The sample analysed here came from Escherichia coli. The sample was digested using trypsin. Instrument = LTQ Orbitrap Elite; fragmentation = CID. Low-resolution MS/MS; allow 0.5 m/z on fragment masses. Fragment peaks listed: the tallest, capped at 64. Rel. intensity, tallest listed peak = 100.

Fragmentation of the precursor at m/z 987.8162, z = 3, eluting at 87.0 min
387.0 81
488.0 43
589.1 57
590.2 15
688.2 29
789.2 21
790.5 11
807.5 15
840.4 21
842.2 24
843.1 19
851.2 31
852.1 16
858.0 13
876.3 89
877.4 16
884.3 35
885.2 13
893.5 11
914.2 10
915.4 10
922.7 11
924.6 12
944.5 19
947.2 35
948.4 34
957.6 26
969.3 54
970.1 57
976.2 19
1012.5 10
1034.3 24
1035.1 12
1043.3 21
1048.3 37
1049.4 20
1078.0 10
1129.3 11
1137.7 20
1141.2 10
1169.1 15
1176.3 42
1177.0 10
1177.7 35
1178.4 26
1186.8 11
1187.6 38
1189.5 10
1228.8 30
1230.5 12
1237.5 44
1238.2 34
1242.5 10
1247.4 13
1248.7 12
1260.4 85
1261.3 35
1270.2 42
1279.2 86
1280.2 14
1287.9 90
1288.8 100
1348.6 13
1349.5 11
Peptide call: NYFLAHPMQSAPQGATAQTASTVTTPDR
ID confidence: 99%
Calculated mass: 2960.4087 Da
Intensity explained: 56%
From protein: N-acetylmuramoyl-L-alanine amidase AmiB (amiB, P26365)
Species: Escherichia coli
Order not shown by the fragments: N1-S10, P12-A15, P26-R28
Explained peaks:
387.0 → y3
488.0 → y4
589.1 → y5
590.2 → y5 M+1
688.2 → y6
789.2 → y7
807.5 → b15(2+)
842.2 → y17-H2O(2+)
851.2 → y17(2+)
858.0 → b16(2+)
876.3 → y8
877.4 → y8 M+1
884.3 → b17-H2O(2+)
893.5 → b17(2+)
947.2 → y9
957.6 → b18(2+)
1034.3 → b20-H2O(2+)
1043.3 → b20(2+)
1048.3 → y10
1049.4 → y10 M+1
1078.0 → b21-H2O(2+)
1137.7 → b22(2+)
1176.3 → y11
1186.8 → b23(2+)
1189.5 → b10
1237.5 → b24(2+)
1247.4 → y12
1260.4 → b11
1261.3 → b11 M+1
1287.9 → b25(2+)
1348.6 → y13
1349.5 → y13 M+1